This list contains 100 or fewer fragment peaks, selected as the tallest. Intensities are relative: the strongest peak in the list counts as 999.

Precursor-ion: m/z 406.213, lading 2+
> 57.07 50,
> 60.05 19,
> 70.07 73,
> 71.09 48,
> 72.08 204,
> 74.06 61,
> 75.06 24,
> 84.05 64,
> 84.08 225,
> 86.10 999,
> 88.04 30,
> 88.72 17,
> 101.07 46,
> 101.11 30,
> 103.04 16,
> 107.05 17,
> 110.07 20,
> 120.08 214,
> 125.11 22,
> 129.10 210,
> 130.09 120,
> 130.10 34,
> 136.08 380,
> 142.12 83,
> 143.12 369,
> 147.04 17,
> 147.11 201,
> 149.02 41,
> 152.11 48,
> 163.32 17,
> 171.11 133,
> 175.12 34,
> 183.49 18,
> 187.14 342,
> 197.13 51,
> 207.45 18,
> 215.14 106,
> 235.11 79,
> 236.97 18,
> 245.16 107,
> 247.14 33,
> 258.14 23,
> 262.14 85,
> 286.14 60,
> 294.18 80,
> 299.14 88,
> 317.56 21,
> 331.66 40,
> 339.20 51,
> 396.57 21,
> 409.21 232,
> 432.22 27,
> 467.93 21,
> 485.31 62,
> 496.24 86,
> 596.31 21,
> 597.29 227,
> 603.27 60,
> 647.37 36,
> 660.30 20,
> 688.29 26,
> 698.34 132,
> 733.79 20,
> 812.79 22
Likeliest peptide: LTTSFDK (firm, 99%)
Modified residues: none; Observed mass: 810.411 Da
Ion assignments:
- Imm-S, 60.05
- Imm-T, 74.06
- Imm-K-NH3, 84.08
- Imm-L/I, 86.10
- Imm-D, 88.04
- Imm-K, 101.11
- Imm-F, 120.08
- y1-H2O, 129.10
- y1-NH3, 130.09
- y1, 147.11
- a2, 187.14
- b2-H2O, 197.13
- b2, 215.14
- SF internal, 235.11
- y2, 262.14
- y3, 409.21
- y4, 496.24
- y5, 597.29
- y6, 698.34

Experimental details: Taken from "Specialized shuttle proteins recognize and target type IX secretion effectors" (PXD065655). The biological source of the sample is Flavobacterium johnsoniae. Experimental condition: strain: CJ1827 (streptomycin-resistant derivative of ATCC 17061); material: cell lysate; medium: Casitone Yeast Extract (CYE); extract: anti-GFP co-immunoprecipitation after DSSO cross-linking. Proteolysis: trypsin. Acquired on Q Exactive Plus. Multiply charged fragments may be listed at their singly charged m/z, since the data were charge-deconvoluted.